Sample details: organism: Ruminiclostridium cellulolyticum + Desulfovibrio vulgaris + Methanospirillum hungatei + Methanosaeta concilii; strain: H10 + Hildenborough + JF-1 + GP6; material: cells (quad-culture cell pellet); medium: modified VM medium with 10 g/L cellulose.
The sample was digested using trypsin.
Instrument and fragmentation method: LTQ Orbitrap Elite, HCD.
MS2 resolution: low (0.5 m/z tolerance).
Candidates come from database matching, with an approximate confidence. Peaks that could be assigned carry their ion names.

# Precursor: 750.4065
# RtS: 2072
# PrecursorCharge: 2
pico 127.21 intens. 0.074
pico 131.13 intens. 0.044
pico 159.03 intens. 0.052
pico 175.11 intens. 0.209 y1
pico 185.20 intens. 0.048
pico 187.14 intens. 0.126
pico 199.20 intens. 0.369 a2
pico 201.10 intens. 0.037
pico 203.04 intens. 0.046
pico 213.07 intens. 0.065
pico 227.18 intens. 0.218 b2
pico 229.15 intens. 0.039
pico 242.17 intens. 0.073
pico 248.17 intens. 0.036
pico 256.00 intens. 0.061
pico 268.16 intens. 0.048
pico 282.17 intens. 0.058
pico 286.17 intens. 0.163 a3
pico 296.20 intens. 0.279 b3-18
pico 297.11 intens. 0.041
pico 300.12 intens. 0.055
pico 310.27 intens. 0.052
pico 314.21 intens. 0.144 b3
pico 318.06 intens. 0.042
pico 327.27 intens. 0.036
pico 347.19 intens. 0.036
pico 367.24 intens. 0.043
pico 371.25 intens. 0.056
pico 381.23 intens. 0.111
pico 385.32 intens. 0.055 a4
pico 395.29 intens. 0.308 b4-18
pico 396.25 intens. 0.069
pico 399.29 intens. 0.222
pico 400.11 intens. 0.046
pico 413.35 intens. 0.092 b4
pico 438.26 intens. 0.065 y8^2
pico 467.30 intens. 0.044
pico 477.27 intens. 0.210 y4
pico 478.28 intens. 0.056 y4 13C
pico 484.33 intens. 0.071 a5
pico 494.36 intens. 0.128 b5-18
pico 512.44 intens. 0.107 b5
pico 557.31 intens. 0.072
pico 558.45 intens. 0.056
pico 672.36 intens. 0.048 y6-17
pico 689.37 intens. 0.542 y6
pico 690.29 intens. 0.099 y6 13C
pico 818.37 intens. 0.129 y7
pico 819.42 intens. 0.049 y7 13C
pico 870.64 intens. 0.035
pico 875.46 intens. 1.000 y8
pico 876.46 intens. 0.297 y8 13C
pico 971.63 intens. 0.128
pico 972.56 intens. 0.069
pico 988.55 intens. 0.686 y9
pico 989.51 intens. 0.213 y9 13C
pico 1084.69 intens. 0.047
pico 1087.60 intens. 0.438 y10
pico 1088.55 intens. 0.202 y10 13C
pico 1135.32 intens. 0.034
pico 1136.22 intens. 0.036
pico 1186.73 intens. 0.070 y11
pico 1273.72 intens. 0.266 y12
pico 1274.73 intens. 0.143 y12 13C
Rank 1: LISVVLGEPDSNTR (confidence 99%)
PTMs: none | Elemental formula: C64H110N18O23 | Calculated mass: 1498.7991 Da | Error: -0.4 ppm | Bond coverage: 9 of 13 | Source protein: serine-type D-Ala-D-Ala carboxypeptidase (Ccel_1749, B8I2V7) | Neutral mass: 1498.798 Da